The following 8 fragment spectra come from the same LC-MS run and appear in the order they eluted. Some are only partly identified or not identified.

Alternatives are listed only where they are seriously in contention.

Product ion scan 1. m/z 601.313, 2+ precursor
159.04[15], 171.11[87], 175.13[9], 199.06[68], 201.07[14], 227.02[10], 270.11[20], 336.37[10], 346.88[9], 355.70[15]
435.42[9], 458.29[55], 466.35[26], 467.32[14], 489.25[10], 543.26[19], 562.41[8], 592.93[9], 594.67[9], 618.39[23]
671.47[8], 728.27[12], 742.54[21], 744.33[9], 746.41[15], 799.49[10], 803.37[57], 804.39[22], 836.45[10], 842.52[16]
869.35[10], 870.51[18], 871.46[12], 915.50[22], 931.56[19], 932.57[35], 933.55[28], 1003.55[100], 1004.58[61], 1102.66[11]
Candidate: VVAEGQESVQR
Estimated probability: 99%
Calculated monoisotopic mass: 1200.6099 Da; Cleavages seen: 8 of 10; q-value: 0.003; Source protein: Periaxin (Prx, O55103); Termini: one end was not made by the enzyme; Order not shown by the fragments: S8-Q10
Peak identities: 171.11 a(2), 175.13 y(1), 199.06 b(2), 270.11 b(3), 489.25 y(4), 618.39 y(5), 746.41 y(6), 803.37 y(7), 804.39 y(7) isotope, 915.50 y(8)-NH3, 932.57 y(8), 1003.55 y(9), 1004.58 y(9) isotope, 1102.66 y(10)

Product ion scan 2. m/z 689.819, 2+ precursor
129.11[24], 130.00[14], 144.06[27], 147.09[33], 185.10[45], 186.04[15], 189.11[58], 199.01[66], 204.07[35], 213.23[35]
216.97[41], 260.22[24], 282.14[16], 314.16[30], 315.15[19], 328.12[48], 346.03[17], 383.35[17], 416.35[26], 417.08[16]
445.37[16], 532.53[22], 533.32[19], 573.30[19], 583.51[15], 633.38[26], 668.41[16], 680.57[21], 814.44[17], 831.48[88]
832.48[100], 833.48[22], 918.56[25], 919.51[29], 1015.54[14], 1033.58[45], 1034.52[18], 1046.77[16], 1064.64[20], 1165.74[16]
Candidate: DTEN(deam)SPTTSANLK
Estimated probability: 95%
Calculated monoisotopic mass: 1377.6260 Da; Cleavages seen: 9 of 12; Source protein: Breast carcinoma-amplified sequence 1 homolog (Bcas1, Q80YN3); Order not shown by the fragments: D1-T2, P6-T7, A10-N11
Peak identities: 129.11 y(1)-H2O, 147.09 y(1), 189.11 a(2), 199.01 b(2)-H2O, 216.97 b(2), 260.22 y(2), 328.12 b(3)-H2O, 346.03 b(3), 416.35 y(8) 2+, 445.37 y(4), 532.53 y(5), 633.38 y(6), 814.44 y(8)-NH3, 831.48 y(8), 918.56 y(9), 1015.54 y(10)-H2O, 1033.58 y(10), 1034.52 y(10) isotope

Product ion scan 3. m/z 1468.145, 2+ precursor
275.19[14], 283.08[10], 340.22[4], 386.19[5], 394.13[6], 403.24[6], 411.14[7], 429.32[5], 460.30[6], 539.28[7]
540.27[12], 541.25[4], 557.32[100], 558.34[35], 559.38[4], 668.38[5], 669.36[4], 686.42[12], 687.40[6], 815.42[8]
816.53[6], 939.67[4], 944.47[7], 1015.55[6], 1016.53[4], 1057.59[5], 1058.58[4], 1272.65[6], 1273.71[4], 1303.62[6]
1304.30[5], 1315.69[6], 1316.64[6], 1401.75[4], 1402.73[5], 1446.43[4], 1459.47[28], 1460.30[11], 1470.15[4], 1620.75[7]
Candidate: VTEGTIREEQEECDEELEEEPGQGAK via the M+1 peak
Estimated probability: 90%
Calculated monoisotopic mass: 2933.2720 Da; Cleavages seen: 11 of 25; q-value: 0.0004; Source protein: Band 4.1-like protein 2 (Epb41l2, O70318); Order not shown by the fragments: V1-E9, Q10-E11, C13-D14, P21-G22, G24-K26
Peak identities: 275.19 y(3), 386.19 y(4)-NH3, 403.24 y(4), 539.28 y(6)-H2O, 540.27 y(6)-NH3, 541.25 y(6)-NH3 isotope, 557.32 y(6), 558.34 y(6) isotope, 668.38 y(7)-H2O, 686.42 y(7), 687.40 y(7) isotope, 815.42 y(8), 944.47 y(9), 1015.55 b(9), 1016.53 b(9) isotope, 1057.59 y(10), 1272.65 b(11), 1273.71 b(11) isotope, 1315.69 y(12), 1316.64 y(12) isotope, 1401.75 b(12), 1459.47 prec-NH3 2+

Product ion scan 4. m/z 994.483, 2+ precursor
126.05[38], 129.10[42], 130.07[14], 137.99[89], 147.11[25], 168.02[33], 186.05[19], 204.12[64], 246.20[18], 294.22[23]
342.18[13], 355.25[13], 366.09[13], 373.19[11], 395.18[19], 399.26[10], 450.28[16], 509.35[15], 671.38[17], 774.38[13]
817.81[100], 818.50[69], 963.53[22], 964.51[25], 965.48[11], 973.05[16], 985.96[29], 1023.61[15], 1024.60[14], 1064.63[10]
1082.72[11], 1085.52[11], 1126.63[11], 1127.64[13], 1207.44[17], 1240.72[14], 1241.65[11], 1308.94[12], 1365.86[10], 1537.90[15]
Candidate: not identified

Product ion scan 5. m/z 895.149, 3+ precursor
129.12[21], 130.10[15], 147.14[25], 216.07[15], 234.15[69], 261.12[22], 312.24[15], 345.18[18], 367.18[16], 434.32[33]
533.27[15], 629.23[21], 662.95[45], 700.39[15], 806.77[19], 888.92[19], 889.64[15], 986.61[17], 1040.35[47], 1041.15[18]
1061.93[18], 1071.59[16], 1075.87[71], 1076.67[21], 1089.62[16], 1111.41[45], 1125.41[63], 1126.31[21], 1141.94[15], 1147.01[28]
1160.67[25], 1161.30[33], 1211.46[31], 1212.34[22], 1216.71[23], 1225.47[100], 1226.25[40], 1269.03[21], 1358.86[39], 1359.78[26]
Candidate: LRMPTFGLSLLEPRPSGPEAVAESK via the M+1 peak
Estimated probability: 90%
Calculated monoisotopic mass: 2681.4211 Da; Cleavages seen: 10 of 24; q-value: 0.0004; Source protein: Periaxin (Prx, O55103); Order not shown by the fragments: L1-M3, P4-E12, P13-R14, P15-P18
Peak identities: 129.12 y(1)-H2O, 147.14 y(1), 216.07 y(2)-H2O, 234.15 y(2), 345.18 y(3)-H2O, 367.18 y(7) 2+, 434.32 y(4), 533.27 y(5), 662.95 y(13) 2+, 806.77 b(14) 2+, 888.92 prec-H2O 3+, 889.64 b(16)-H2O 2+, 986.61 b(9)-NH3, 1040.35 b(19) 2+, 1071.59 y(11), 1075.87 b(20) 2+, 1125.41 b(21) 2+, 1141.94 y(22) 2+, 1160.67 b(22) 2+, 1225.47 b(23) 2+, 1269.03 b(24) 2+, 1358.86 b(12), 1359.78 b(12) isotope

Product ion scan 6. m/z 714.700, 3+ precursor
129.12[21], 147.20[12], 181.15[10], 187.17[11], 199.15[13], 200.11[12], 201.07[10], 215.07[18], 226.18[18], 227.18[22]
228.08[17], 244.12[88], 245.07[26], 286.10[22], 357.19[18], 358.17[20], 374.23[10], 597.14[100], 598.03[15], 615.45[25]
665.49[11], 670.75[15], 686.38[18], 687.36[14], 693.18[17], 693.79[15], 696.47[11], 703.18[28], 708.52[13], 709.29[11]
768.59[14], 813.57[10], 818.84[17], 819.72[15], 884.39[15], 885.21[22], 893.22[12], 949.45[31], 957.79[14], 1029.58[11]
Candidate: M(ox)PEMTMPDIRLPEVQLPK via the M+1 peak
Estimated probability: 65%
Runners-up: MP(ox)EMTMPDIRLPEVQLPK via the M+1 peak, 30%
Source protein: Periaxin (Prx, O55103)
Peak identities, assuming the first: 129.12 y(1)-H2O, 147.20 y(1), 226.18 y(2)-H2O, 227.18 y(2)-NH3 or b(2)-H2O, 244.12 y(2), 357.19 y(3), 374.23 b(3), 597.14 y(10) 2+, 665.49 y(17) 3+, 703.18 y(12) 2+, 708.52 prec-H2O 3+, 768.59 y(13) 2+, 818.84 y(14) 2+, 893.22 b(15) 2+

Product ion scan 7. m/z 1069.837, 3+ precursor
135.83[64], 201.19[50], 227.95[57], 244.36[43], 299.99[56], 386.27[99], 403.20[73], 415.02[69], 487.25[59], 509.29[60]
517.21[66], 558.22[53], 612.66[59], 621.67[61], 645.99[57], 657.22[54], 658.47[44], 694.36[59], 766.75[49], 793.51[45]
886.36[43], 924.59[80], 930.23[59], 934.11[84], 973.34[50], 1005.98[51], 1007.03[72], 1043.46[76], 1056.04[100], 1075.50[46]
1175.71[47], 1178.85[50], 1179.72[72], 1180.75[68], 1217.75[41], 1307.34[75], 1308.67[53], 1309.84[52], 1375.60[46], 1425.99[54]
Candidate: VAEDLESEGLMAEEVQAVQQQEVYGAMPR via the M+1 peak
Estimated probability: 65%
Runners-up: VAEDLESEGLMAEEVQAVQQ(deam)QEVYGAMPR, 10%; VAEDLESEGLMAEEVQAVQQQ(deam)EVYGAMPR, 5%; VAEDLESEGLMAEEVQAVQ(deam)QQEVYGAMPR, 5%
Source protein: Spectrin alpha chain, non-erythrocytic 1 (Sptan1, P16546)
Peak identities, assuming the first: 135.83 imm. Y, 299.99 b(3), 403.20 y(3), 415.02 b(4), 657.22 b(6), 694.36 y(6), 793.51 y(7), 930.23 b(9), 1005.98 b(19)-H2O 2+, 1043.46 b(10)

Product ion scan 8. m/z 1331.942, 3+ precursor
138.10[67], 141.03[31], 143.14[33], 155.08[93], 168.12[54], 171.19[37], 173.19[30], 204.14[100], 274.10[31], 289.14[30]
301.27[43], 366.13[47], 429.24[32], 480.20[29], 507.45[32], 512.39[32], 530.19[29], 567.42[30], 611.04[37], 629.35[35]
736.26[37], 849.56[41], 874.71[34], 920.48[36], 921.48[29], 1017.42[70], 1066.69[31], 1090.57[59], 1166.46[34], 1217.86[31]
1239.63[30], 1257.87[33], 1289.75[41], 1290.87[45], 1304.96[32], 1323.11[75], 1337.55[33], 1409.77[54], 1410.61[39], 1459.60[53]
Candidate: GILGYTEDQVVSCDFNSN(deam)SHSSTFDAGAGIALNDNFVK
Estimated probability: 35%
Runners-up: GILGYTEDQVVSCDFN(deam)SNSHSSTFDAGAGIALNDNFVK, 35%
Peak identities, assuming the first: 143.14 a(2), 171.19 b(2), 480.20 b(9)-H2O 2+, 507.45 y(4), 736.26 y(6), 849.56 y(7) or b(8), 920.48 y(8), 1090.57 y(10), 1257.87 y(24) 2+, 1289.75 y(13), 1459.60 y(28) 2+

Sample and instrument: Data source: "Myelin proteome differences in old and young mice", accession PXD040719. Sample source (organism): Mus musculus. Conditions of this sample: strain: C57BL/6J; material: sciatic nerve myelin fraction (pooled nerves); extract: myelin isolated by sucrose gradient ultracentrifugation. Protease used: trypsin. Tandem mass spectra were obtained on Orbitrap Fusion Lumos by means of HCD fragmentation. Low-resolution MS/MS; allow 0.5 m/z on fragment masses.